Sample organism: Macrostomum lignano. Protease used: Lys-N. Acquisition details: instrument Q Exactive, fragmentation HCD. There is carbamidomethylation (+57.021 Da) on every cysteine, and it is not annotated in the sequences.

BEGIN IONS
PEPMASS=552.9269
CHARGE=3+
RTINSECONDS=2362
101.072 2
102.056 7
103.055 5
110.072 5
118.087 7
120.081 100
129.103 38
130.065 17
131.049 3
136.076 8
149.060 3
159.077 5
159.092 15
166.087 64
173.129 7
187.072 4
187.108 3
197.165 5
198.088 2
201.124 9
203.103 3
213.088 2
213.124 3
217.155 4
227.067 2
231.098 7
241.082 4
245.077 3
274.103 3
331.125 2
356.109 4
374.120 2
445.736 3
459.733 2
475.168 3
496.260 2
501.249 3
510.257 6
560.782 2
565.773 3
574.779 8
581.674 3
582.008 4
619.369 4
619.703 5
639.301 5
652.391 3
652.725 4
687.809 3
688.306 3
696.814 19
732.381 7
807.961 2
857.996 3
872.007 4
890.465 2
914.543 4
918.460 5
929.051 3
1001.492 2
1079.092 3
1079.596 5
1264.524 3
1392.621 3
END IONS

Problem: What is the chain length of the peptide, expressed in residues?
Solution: The peptide is 13 residues long.

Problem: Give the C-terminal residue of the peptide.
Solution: The residue is phenylalanine (F).

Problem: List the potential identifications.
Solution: KFRNGEWTEEDVF
Est. probability: 99%

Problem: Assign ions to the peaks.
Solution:
- imm. E, 102.06
- imm. F, 120.08
- internal GE-CO, 159.08
- imm. W, 159.09
- y1, 166.09
- internal GE, 187.07
- internal TE-CO, 203.10
- internal TE-H2O, 213.09
- internal ED-H2O, 227.07
- internal TE, 231.10
- internal ED, 245.08
- internal EED-H2O, 356.11
- internal EED, 374.12
- b7^2, 459.73
- internal TEED, 475.17
- b8-H2O^2, 501.25
- b8^2, 510.26
- b9-H2O^2, 565.77
- b9^2, 574.78
- b10^2, 639.30
- b11-H2O^2, 687.81
- b11-NH3^2, 688.31
- b11^2, 696.81
- b6, 732.38
- a7, 890.47
- b7, 918.46
- b8-H2O, 1001.49
- b11, 1392.62

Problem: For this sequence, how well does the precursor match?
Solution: m/z (calc) = 552.9266; error = +0.5 ppm.

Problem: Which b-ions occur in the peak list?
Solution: b6, b7, b8, b9, b10 and b11.

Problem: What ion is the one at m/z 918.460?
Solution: m/z 918.460, ion b7, the first 7 residues (KFRNGEW), charge 1+.